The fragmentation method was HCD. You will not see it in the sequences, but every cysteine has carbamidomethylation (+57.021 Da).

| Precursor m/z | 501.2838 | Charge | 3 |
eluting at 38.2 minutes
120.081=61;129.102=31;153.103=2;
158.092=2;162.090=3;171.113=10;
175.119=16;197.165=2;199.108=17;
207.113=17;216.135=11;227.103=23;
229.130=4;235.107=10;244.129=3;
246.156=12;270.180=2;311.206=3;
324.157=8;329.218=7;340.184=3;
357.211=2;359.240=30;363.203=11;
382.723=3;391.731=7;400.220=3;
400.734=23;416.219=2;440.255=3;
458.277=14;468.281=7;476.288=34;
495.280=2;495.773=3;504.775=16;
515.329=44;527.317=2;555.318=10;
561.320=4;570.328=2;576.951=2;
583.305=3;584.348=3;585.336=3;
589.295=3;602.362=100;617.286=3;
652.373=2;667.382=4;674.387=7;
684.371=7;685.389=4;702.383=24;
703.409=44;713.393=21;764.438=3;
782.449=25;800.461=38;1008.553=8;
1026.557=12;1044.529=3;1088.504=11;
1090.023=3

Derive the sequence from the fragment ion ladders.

The precursor is at m/z 501.2838, its charge is 3+, and its neutral mass is 1500.830 Da.

Reading the y ions from the C-terminus, with water plus a proton (19.018) as the start:
y1 175.119: +156.101 = R
y2 246.156: +71.037 = A
y3 359.240: +113.084 = L/I
y? 515.329: +156.089 = a gap that fits R, or G + V (order open)
y? 602.362: +87.033 = S
y? 703.409: +101.047 = T
y? 800.461: +97.052 = P
y? 1026.557: +226.096 = a gap that fits E + P (order open)
The last y ion falls 475.28 short of MH+, which corresponds to a stretch of undetermined residues

Starting from a proton (1.007), the b series reads from the N-terminus:
b2 235.107: +234.100 = a gap that fits A + Y, or F + S, or H + P (order open)
b3 363.203: +128.096 = K
b4 476.288: +113.085 = L/I
b6 702.383: +226.095 = a gap that fits E + P (order open)
b? 1044.529: +342.146 = a stretch of undetermined residues

Between the cleavages of b 1044.529 and y 515.329, by the precursor mass: 57.01 = G
Between the cleavages of b 1044.529 and y 359.240, by the precursor mass: 99.08 = V

The steps fix <234.100>KL<226.095>PTSGVLAR, where a mass stands for residues that they leave open. Any L could be I.

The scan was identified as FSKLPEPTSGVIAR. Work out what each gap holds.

FS weighs 234.100, for the gap of 234.100.
PE weighs 226.095, for the gap of 226.095.
The whole peptide comes to 1500.830 Da, against 1500.830 measured.

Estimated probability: 0.99
Peak labels: 602.362 = y6, 120.081 = imm F, 703.409 = y7, 515.329 = y5, 800.461 = y8, 476.288 = b4, 359.240 = y3, 782.449 = y8-H2O, 702.383 = b6, 227.103 = internal PE, 400.734 = y8++, 207.113 = a2, 199.108 = internal PT, 504.775 = y10-H2O++, 175.119 = y1, 458.277 = b4-H2O, 1026.557 = y10, 246.156 = y2, 363.203 = b3, 216.135 = internal SK, 171.113 = internal PT-CO, 235.107 = b2, 1008.553 = y10-H2O, 324.157 = internal PEP, 684.371 = b6-H2O, 674.387 = a6, 329.218 = internal SKL, 468.281 = internal KLPE, 391.731 = y8-H2O++, 229.130 = y2-NH3, 561.320 = y11-H2O++, 244.129 = internal SGV, 400.220 = b7++, 585.336 = y6-NH3, 340.184 = internal LPE, 584.348 = y6-H2O, 1044.529 = b10, 311.206 = internal SKL-H2O, 495.280 = precursor-H2O+++, 357.211 = internal SGVI, 270.180 = internal GVI, 158.092 = y1-NH3, 570.328 = y11++